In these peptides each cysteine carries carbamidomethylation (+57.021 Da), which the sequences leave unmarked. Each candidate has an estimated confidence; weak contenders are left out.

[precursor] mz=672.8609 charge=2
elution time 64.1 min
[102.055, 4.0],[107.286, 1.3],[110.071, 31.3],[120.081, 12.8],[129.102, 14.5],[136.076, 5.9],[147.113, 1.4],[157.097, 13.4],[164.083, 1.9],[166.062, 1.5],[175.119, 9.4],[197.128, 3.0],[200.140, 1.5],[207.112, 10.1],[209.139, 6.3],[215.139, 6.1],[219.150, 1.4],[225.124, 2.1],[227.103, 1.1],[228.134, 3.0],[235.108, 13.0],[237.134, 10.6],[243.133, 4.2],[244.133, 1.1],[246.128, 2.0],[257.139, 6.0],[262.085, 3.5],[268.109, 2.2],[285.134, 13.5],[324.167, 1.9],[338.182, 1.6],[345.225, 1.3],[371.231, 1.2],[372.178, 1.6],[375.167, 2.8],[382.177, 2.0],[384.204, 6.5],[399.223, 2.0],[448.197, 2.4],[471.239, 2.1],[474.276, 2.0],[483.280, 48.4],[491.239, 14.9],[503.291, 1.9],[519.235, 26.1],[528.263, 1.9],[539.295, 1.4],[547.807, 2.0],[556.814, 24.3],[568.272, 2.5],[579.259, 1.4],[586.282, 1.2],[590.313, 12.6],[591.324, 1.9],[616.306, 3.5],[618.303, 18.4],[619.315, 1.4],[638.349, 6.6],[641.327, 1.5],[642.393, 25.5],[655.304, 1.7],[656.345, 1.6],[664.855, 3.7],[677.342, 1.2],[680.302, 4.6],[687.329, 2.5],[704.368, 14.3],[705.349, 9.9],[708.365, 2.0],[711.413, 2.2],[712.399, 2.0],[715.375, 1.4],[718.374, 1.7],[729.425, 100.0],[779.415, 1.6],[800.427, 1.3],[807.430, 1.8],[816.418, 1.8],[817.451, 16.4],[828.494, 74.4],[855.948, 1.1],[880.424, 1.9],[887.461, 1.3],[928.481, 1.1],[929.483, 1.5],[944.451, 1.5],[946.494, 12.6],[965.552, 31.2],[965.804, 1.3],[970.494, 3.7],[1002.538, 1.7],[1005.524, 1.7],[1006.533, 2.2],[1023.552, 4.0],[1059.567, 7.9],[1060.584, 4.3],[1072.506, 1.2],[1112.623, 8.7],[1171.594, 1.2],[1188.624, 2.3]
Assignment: GVELEINSTNIR
Confidence: very likely
PTMs: none; Formula: C56H97N17O21; Calculated monoisotopic mass: 1343.7045 Da; Error: +2.0 ppm; Share of listed intensity explained: 13%; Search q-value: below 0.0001; Residues the ladder does not order: G1-V2, E3-L4, N7-S8, T9-I11
Explained peaks: y7 at 817.451 | a2 at 129.102 | y6 at 704.368 | b2 at 157.097 | y8 at 946.494 | y1 at 175.119 | E immonium at 102.055 | y10 at 1188.624 | b4 at 399.223 | y4 at 503.291 | b5 at 528.263 | y7-NH3 at 800.427 | y10-NH3 at 1171.594 | a4 at 371.231 | y8-H2O at 928.481

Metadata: Protease used: trypsin. Tandem mass spectra were obtained on Orbitrap Exploris 480 by means of HCD fragmentation.